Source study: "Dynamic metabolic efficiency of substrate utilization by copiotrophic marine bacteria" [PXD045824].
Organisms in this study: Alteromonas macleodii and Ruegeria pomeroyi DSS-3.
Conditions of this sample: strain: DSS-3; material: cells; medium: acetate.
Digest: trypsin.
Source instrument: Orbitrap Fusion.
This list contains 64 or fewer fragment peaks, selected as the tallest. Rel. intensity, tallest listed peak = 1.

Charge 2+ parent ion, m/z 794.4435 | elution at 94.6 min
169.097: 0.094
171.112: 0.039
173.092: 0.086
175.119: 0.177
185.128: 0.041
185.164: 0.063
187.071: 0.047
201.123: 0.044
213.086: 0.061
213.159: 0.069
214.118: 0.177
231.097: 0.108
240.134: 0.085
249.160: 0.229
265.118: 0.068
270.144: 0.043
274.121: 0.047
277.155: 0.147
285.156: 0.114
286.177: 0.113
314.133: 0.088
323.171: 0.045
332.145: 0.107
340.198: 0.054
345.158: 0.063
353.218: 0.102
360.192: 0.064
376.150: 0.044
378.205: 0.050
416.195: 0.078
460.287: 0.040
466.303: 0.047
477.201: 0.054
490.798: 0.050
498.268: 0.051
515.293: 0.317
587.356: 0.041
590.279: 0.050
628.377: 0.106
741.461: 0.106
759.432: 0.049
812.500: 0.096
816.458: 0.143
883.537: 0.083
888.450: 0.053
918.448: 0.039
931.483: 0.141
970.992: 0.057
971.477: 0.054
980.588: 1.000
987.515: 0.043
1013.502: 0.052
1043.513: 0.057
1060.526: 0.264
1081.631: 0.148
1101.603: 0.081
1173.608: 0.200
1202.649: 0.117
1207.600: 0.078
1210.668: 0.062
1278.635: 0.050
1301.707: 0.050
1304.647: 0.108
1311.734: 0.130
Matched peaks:
PA internal: 169.097
AT internal: 173.092
y1: 175.119
AL internal: 185.128
TE-18 internal: 213.086
TE internal: 231.097
PAA internal: 240.134
a2: 249.160
YT internal: 265.118
TPA internal: 270.144
b2: 277.155
TET-18 internal: 314.133
TET internal: 332.145
PAAL internal: 353.218
b3-18: 360.192
b3: 378.205
PAALL internal: 466.303
y10^2+: 490.798
y5-17: 498.268
y5: 515.293
b5-18: 590.279
y6: 628.377
y7: 741.461
y8: 812.500
y9: 883.537
y10: 980.588
y11: 1081.631
y12: 1210.668
y13: 1311.734
Sequence: IYTETPAALLPAATR
Confidence: very high, 99%
Other candidates: -
Monoisotopic mass: 1586.8668 Da; Bond coverage: 10 of 14; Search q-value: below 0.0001; Protein's organism: Ruegeria pomeroyi; Residues whose order the peaks leave open: I1-Y2, P11-T14